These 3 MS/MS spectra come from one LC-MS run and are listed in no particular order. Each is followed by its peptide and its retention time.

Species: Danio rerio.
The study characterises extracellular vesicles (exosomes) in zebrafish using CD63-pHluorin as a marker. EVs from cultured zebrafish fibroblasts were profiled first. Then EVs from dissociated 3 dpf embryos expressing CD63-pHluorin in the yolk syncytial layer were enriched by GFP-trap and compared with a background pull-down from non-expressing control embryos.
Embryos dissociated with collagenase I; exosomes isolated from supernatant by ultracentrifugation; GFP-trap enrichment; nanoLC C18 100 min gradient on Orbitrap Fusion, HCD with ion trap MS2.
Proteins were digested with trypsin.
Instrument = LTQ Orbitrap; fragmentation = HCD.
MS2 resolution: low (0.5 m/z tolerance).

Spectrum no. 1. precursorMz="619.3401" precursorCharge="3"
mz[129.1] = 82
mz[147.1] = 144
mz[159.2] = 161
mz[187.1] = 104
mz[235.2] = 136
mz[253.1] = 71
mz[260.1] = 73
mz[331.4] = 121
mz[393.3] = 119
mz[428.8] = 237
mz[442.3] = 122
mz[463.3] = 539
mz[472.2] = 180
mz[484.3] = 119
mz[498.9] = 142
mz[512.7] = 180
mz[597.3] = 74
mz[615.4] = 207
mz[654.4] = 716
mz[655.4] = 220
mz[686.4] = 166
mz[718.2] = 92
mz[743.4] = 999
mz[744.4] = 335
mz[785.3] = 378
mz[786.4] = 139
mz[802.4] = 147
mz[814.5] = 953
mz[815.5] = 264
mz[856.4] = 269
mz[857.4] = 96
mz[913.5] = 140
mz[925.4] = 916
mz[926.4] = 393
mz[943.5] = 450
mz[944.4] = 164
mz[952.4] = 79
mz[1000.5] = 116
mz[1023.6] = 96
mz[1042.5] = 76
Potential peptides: {"RITAPDMASVAGAANVAIK": "99%"}
Explained peaks:
147.1  y1
260.1  y2
331.4  y3
615.4  y6
686.4  y7
743.4  y8
814.5  y9
913.5  y10
1000.5  y11
442.3  b4
654.4  b6
785.3  b7
393.3  b7 2+
856.4  b8
428.8  b8 2+
943.5  b9
472.2  b9 2+
1042.5  b10
597.3  y6-H2O
253.1  b2-NH3
925.4  b9-H2O
463.3  b9-H2O 2+
512.7  b10-H2O 2+
129.1  a1 or y1-H2O
655.4  b6 isotope
744.4  y8 isotope
786.4  b7 isotope
815.5  y9 isotope
857.4  b8 isotope
926.4  b9-H2O isotope
944.4  b9 isotope
Elution time: 78.2 minutes

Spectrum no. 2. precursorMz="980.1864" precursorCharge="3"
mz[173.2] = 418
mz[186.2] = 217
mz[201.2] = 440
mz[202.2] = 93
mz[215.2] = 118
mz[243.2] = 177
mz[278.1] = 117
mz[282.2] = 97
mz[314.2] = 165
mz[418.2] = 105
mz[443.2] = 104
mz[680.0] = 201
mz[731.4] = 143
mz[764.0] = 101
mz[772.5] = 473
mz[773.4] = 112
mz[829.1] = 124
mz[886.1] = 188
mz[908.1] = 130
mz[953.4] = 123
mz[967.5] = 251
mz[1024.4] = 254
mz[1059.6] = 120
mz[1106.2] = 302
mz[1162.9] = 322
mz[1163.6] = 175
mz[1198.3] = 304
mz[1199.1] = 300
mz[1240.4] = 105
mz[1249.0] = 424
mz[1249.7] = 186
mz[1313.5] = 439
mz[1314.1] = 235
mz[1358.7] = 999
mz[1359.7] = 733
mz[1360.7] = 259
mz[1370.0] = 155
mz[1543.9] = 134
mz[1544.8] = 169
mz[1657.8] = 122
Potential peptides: {"SLIETANYNYIIK[+57.0215]PSDSGALIAEATVK": "90%"}
Explained peaks:
418.2  y4
731.4  y7
1059.6  y11
1358.7  y14
680.0  y14 2+
1543.9  y15
772.5  y15 2+
829.1  y16 2+
967.5  y18 2+
1024.4  y19 2+
1162.9  y21 2+
1198.3  y22 2+
1249.0  y23 2+
1313.5  y24 2+
1370.0  y25 2+
201.2  b2
314.2  b3
443.2  b4
173.2  a2
1359.7  y14 isotope
Elution time: 106.5 minutes

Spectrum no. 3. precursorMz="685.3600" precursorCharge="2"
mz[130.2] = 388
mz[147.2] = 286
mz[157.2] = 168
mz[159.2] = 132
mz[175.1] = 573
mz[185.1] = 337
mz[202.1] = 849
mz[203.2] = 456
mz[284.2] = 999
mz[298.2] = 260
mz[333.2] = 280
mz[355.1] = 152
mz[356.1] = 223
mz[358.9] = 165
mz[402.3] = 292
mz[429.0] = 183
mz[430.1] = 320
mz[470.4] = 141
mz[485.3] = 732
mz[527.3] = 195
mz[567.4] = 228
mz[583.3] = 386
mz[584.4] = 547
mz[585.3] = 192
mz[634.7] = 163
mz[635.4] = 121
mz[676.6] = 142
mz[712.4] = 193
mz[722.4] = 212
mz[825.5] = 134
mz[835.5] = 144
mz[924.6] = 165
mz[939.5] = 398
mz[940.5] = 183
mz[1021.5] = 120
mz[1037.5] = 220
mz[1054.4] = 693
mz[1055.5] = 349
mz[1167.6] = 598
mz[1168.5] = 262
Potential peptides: {"TTLDNLEHLWK": "99%"}
Explained peaks:
147.2  y1
333.2  y2
583.3  y4
712.4  y5
825.5  y6
939.5  y7
470.4  y7 2+
1054.4  y8
1167.6  y9
584.4  y9 2+
634.7  y10 2+
924.6  b8
1037.5  b9
185.1  b2-H2O
298.2  b3-H2O
527.3  b5-H2O
175.1  a2
676.6  precursor-H2O 2+
159.2  imm. W
940.5  y7 isotope
1055.5  y8 isotope
1168.5  y9 isotope
Elution time: 91.6 minutes